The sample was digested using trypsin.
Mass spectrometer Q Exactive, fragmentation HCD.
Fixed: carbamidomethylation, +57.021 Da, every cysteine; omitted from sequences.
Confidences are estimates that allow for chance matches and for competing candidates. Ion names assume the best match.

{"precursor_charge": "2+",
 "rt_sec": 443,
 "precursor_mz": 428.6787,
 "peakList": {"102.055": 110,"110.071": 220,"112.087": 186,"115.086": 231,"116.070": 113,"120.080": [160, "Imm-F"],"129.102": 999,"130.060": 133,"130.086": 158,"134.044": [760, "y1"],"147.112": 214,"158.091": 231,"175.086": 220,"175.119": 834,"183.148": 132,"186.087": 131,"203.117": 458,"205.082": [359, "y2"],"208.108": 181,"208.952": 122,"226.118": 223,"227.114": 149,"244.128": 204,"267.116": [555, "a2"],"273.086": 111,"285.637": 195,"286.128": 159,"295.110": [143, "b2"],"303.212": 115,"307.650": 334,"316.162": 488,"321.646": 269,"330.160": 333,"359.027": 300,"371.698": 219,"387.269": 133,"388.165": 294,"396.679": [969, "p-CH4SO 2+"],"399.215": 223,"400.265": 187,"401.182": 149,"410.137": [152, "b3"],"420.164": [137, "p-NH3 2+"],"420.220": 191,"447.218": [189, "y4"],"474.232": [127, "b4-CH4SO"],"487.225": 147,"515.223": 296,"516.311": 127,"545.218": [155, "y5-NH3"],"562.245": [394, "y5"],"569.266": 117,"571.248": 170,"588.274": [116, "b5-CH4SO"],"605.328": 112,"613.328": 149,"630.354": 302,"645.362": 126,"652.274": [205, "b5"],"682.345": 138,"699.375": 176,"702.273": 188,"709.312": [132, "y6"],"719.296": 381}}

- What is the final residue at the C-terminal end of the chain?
  D (aspartate).

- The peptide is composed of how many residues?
  7 amino acid residues.

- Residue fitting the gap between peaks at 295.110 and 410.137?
  The gap equals 115.027 and corresponds to aspartate (D), which has a residue mass of 115.027.

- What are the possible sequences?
  1) M(ox)FDKNAD [98%]

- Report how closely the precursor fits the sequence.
  Using the theoretical m/z of 428.6789, one obtains an error of -0.5 ppm.